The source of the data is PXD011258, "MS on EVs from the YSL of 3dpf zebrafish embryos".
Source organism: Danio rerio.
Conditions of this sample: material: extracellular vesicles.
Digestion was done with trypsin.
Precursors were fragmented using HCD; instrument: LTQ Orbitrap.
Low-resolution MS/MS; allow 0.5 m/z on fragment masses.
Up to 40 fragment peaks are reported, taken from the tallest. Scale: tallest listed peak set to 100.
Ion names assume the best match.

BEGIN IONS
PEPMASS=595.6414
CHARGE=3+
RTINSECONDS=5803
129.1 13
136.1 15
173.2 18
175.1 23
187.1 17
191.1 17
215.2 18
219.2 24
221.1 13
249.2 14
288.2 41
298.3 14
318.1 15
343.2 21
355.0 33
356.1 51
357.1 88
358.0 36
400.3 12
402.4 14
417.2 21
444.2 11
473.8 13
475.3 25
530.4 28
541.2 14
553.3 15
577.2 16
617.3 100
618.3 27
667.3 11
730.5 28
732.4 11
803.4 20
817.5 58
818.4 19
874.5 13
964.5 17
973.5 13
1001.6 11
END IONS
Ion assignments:
175.1 → y1 +R
288.2 → y2 +I
417.2 → y3 +E
530.4 → y4 +L
617.3 → y5 +S
730.5 → y6 +L
817.5 → y7 +S
964.5 → y8 +M[Oxidation]
215.2 → b2 +LT
444.2 → b4 +ND
473.8 → y8-18^2
803.4 → b7-18
402.4 → b7-18^2
187.1 → a2
400.3 → y7-18^2 or y3-17
136.1 → Y immonium
618.3 → y5 M+1
818.4 → y7 M+1
Match: LTNDLYTM[Oxidation]SLSLEIR
P(correct): 0.99
Formula: C77H129N19O27S; Theoretical neutral mass: 1783.9026 Da; Backbone bonds with an ion: 10 of 14; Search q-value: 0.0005; Organism: Danio rerio; Residues the ladder does not order: L1-T2, N3-D4, L5-T7